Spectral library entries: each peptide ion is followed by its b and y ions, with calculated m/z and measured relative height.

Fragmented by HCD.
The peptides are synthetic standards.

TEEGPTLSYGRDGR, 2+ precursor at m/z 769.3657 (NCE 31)
m=175.119;h=5 <y1>
m=231.098;h=13 <b2>
m=232.140;h=100 <y2>
m=347.167;h=4 <y3>
m=360.140;h=4 <b3>
m=417.162;h=3 <b4>
m=462.238;h=1 <y8++>
m=560.290;h=1 <y5>
m=561.289;h=9 <y10++>
m=589.799;h=67 <y11++>
m=654.321;h=44 <y12++>
m=718.842;h=5 <y13++>
m=723.353;h=3 <y6>
m=728.346;h=3 <b7>
m=810.385;h=5 <y7>
m=923.469;h=1 <y8>
m=1024.517;h=1 <y9>
m=1121.570;h=2 <y10>
m=1306.591;h=51 <b12>
m=1363.612;h=1 <b13>

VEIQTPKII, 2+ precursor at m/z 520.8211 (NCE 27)
m=132.102;h=12 <y1>
m=229.118;h=100 <b2>
m=245.186;h=8 <y2>
m=342.202;h=11 <b3>
m=350.224;h=2 <y6++>
m=373.281;h=6 <y3>
m=398.732;h=2 <b7++>
m=406.766;h=15 <y7++>
m=455.274;h=4 <b8++>
m=470.261;h=5 <b4>
m=470.334;h=41 <y4>
m=571.309;h=6 <b5>
m=571.381;h=36 <y5>
m=699.440;h=30 <y6>
m=796.456;h=6 <b7>
m=812.524;h=60 <y7>
m=909.540;h=13 <b8>
m=941.567;h=18 <y8>

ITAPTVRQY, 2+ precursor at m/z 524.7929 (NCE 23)
m=182.081;h=3 <y1>
m=215.139;h=39 <b2>
m=286.176;h=5 <b3>
m=310.140;h=1 <y2>
m=333.682;h=1 <y5++>
m=382.208;h=80 <y6++>
m=417.727;h=79 <y7++>
m=434.256;h=4 <b8++>
m=466.241;h=5 <y3>
m=468.251;h=6 <y8++>
m=565.309;h=4 <y4>
m=666.357;h=8 <y5>
m=739.446;h=1 <b7>
m=763.410;h=100 <y6>
m=834.447;h=63 <y7>
m=867.505;h=1 <b8>
m=935.495;h=18 <y8>

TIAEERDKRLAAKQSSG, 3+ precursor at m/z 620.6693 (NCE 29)
m=163.071;h=3 <y2>
m=215.139;h=4 <b2>
m=250.103;h=3 <y3>
m=378.162;h=1 <y4>
m=523.309;h=100 <y10++>
m=550.296;h=2 <b9++>
m=642.357;h=2 <b11++>
m=677.875;h=3 <b12++>
m=723.395;h=2 <y13++>
m=741.923;h=14 <b13++>
m=805.952;h=9 <b14++>
m=815.389;h=63 <b7>
m=823.434;h=9 <y15++>
m=849.468;h=2 <b15++>

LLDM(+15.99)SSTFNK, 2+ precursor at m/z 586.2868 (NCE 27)
m=147.113;h=6 <y1>
m=227.175;h=23 <b2>
m=261.156;h=8 <y2>
m=342.202;h=9 <b3>
m=408.224;h=6 <y3>
m=415.689;h=1 <y7++>
m=473.203;h=9 <y8++>
m=489.238;h=3 <b4>
m=509.272;h=4 <y4>
m=529.745;h=17 <y9++>
m=576.270;h=2 <b5>
m=596.304;h=10 <y5>
m=683.336;h=20 <y6>
m=830.371;h=17 <y7>
m=945.398;h=100 <y8>
m=1058.482;h=16 <y9>

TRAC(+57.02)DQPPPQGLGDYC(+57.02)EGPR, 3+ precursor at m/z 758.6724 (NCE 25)
m=258.156;h=3 <b2>
m=272.172;h=2 <y2>
m=329.193;h=5 <y3>
m=366.658;h=11 <b6++>
m=391.169;h=2 <y6++>
m=415.185;h=26 <b7++>
m=458.236;h=2 <y4>
m=463.711;h=14 <b8++>
m=489.224;h=2 <b4>
m=512.237;h=5 <b9++>
m=533.735;h=3 <y9++>
m=562.245;h=4 <y10++>
m=576.267;h=8 <b10++>
m=604.251;h=11 <b5>
m=604.777;h=30 <b11++>
m=618.266;h=5 <y5>
m=661.320;h=13 <b12++>
m=674.801;h=6 <y12++>
m=689.830;h=3 <b13++>
m=723.328;h=16 <y13++>
m=732.309;h=100 <b6>
m=747.344;h=2 <b14++>
m=771.854;h=81 <y14++>
m=781.330;h=8 <y6>
m=828.875;h=2 <b15++>
m=829.362;h=15 <b7>
m=896.357;h=9 <y7>
m=953.378;h=47 <y8>
m=1008.931;h=1 <y18++>
m=1066.462;h=6 <y9>
m=1123.484;h=26 <y10>
m=1151.526;h=6 <b10>
m=1208.548;h=6 <b11>
m=1251.542;h=5 <y11>
m=1321.632;h=1 <b12>
m=1348.595;h=17 <y12>
m=1445.648;h=13 <y13>